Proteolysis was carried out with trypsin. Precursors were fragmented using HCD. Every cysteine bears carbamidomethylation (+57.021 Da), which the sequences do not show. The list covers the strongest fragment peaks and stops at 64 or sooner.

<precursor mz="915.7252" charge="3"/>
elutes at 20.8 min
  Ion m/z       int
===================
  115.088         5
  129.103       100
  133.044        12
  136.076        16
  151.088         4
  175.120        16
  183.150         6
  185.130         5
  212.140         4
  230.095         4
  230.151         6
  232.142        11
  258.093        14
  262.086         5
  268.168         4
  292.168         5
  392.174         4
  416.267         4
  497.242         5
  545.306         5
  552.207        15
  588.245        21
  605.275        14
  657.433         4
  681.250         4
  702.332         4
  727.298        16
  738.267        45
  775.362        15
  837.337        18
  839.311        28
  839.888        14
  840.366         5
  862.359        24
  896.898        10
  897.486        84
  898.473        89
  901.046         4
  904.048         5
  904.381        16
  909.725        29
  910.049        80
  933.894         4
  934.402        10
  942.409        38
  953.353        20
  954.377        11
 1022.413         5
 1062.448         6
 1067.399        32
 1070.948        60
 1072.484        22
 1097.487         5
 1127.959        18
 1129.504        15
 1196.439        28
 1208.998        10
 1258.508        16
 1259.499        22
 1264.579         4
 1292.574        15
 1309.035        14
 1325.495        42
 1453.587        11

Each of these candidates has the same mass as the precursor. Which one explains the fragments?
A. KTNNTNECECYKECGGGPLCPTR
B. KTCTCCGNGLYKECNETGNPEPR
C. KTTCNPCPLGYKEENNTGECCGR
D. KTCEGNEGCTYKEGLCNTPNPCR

C.

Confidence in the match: high
Peak identities: 910.05 [precursor-NH3+++]; 1070.95 [y18++]; 738.27 [y6]; 1325.50 [y11]; 942.41 [y16++]; 1067.40 [y9]; 909.73 [precursor-H2O+++]; 1196.44 [y10]; 839.31 [y7]; 862.36 [b7]; 1072.48 [b9]; 588.25 [b5-NH3]; 953.35 [y8]; 837.34 [y14++]; 1127.96 [y19++]; 175.12 [y1]; 727.30 [y12++]; 136.08 [imm(Y)]; 1258.51 [y21++]; 1129.50 [b10]; 552.21 [y4]; 775.36 [b13++]; 1292.57 [b11]; 1309.04 [y22++]; 839.89 [b14++]; 258.09 [internal-PC]; 605.28 [b5]; 133.04 [imm(C(cam))]; 1453.59 [y12]; 232.14 [y2]; 896.90 [b15++]; 1062.45 [y18-NH3++]; 230.15 [b2]; 1022.41 [y17++]; 262.09 [internal-TC]; 292.17 [internal-YK]; 1097.49 [b19++]; 702.33 [b6]; 681.25 [y5]; 212.14 [b2-H2O]; 230.10 [internal-PC-CO]; 1264.58 [a11]; 933.89 [y16-NH3++]; 392.17 [y3]; 268.17 [internal-PLG]